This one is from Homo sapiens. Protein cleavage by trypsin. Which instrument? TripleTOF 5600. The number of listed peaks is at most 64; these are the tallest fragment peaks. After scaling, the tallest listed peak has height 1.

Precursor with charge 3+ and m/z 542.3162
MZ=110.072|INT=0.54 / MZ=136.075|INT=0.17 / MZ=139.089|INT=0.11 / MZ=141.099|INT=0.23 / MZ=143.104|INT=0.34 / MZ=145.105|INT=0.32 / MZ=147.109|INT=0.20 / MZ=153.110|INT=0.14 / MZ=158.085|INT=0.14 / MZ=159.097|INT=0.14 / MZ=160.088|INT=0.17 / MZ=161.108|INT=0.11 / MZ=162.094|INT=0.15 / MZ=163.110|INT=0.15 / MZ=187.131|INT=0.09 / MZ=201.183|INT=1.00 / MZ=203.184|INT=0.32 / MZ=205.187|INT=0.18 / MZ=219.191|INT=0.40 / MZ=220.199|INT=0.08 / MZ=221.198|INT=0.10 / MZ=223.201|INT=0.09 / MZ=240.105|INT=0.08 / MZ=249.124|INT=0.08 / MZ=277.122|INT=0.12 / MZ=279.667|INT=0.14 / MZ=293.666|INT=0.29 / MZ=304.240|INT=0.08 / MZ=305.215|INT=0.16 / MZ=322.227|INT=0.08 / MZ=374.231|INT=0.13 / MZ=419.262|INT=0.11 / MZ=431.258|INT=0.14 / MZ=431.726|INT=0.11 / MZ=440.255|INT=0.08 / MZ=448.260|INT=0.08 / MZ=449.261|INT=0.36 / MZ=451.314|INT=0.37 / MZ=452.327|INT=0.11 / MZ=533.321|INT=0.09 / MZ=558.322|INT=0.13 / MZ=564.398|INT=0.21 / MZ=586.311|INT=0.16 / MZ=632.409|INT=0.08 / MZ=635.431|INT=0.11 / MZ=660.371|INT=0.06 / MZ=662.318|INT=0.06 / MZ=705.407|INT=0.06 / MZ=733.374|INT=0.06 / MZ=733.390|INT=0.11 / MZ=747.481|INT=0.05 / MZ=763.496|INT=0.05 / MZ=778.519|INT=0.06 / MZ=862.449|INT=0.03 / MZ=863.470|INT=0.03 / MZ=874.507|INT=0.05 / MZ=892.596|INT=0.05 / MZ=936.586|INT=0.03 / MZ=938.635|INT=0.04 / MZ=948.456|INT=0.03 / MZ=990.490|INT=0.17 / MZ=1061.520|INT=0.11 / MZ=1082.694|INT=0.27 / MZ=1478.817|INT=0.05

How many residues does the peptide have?
9 residues long.

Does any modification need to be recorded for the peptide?
Yes, specifically an iTRAQ 8-plex tag on the N-terminus and an iTRAQ 8-plex tag on K9.

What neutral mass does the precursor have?
By the relation M = (m/z − 1.00728) × 3, M is 1623.927 Da.

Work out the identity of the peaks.
y1: 451.314
y2: 564.398
y3: 635.431
y4: 763.496
b2: 449.261
b3²⁺: 293.666
b4: 733.390
b5: 862.449
b5²⁺: 431.726
b6: 990.490
b7: 1061.520
b2-H2O: 431.258
a3: 558.322
Imm-H: 110.072

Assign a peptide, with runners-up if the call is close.
[+304.2054]-SGHFEQAIK[+304.2054] - almost certain, 99%

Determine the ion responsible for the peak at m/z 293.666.
Identity of m/z 293.666: b3²⁺ - the first 3 residues (SGH), charge 2+.

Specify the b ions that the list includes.
b2, b3, b4, b5, b6 and b7.

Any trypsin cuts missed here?
No.

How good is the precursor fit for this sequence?
The calculated m/z equals 542.3137; accordingly, the error equals +4.5 ppm.